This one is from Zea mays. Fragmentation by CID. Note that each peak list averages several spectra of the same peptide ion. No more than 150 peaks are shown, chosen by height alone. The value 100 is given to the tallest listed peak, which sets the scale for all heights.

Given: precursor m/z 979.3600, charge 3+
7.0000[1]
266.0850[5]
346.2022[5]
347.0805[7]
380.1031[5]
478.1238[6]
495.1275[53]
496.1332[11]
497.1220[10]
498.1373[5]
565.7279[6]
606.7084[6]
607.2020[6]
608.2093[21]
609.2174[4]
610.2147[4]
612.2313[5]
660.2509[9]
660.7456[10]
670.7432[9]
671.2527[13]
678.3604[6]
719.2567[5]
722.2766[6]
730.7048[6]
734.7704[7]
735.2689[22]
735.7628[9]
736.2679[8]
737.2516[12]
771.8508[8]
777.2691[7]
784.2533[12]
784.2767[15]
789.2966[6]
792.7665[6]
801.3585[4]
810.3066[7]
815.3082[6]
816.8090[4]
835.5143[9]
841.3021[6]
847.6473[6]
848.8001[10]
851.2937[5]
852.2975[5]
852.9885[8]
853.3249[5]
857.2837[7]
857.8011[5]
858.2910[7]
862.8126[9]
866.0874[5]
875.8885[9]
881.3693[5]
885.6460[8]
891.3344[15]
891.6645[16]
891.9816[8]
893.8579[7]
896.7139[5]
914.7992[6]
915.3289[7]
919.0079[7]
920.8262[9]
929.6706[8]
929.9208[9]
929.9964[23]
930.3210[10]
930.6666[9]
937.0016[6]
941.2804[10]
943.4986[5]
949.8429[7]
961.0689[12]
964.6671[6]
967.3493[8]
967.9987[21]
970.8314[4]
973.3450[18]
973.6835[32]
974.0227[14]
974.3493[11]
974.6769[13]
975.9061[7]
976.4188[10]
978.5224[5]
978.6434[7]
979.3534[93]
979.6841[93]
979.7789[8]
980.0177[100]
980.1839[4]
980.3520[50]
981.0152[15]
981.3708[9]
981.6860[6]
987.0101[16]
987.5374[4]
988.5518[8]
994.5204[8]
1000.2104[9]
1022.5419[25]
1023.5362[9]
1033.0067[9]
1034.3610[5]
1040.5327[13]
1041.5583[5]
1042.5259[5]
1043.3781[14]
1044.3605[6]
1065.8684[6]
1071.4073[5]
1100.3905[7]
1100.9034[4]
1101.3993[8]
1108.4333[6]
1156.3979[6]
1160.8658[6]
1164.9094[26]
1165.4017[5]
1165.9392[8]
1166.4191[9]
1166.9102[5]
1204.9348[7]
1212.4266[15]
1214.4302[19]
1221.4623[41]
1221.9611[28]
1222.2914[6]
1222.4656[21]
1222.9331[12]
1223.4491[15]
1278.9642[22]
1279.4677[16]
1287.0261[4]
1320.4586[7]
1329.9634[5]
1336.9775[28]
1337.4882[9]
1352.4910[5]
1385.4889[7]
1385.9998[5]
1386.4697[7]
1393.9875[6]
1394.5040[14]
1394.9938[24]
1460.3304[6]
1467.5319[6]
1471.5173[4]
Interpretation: ALHEDEDDDGDQEDEDEKNELDDDM [0.99]
Chemical formula: C113H166N30O60S
Calculated mass: 2935.0581 Da
Share of listed intensity explained: 54%
Cleavages seen: 13 of 24
Residues the ladder does not order: A1-D7, D8-D11, E17-K18
Peak annotations:
380.1031 y3+
495.1275 y4+
608.2093 y5+
737.2516 y6+
851.2937 y7+
1108.4333 y9+
612.2313 y10++
1352.4910 y11+
1467.5319 y12+
862.8126 y14++
810.3066 b7+
1212.4266 b11+
606.7084 b11++
670.7432 b12++
735.2689 b13++
792.7665 b14++
857.2837 b15++
914.7992 b16++
1043.3781 b18++
1100.3905 b19++
1164.9094 b20++
1221.4623 b21++
1278.9642 b22++
1393.9875 b24++
719.2567 y6-H2O+
784.2767 b14-NH3++
970.8314 b17-NH3++
1034.3610 b18-H2O++
1156.3979 b20-NH3++
1385.4889 b24-NH3++
973.3450 p-H2O+++
979.3534 p+++
496.1332 y4+ isotope
607.2020 b11++ isotope
609.2174 y5+ isotope
671.2527 b12++ isotope
735.7628 b13++ isotope
736.2679 b13++ 2nd isotope
852.2975 y7+ isotope
973.6835 p-H2O+++ isotope
974.0227 p-H2O+++ 2nd isotope
974.3493 p-H2O+++ 3rd isotope
979.6841 p+++ isotope
980.0177 p+++ 2nd isotope
980.3520 p+++ 3rd isotope
1100.9034 b19++ isotope
1101.3993 b19++ 2nd isotope
1165.4017 b20++ isotope
1221.9611 b21++ isotope
1222.4656 b21++ 2nd isotope
1279.4677 b22++ isotope
1385.9998 b24-NH3++ isotope
1394.5040 b24++ isotope
1394.9938 b24++ 2nd isotope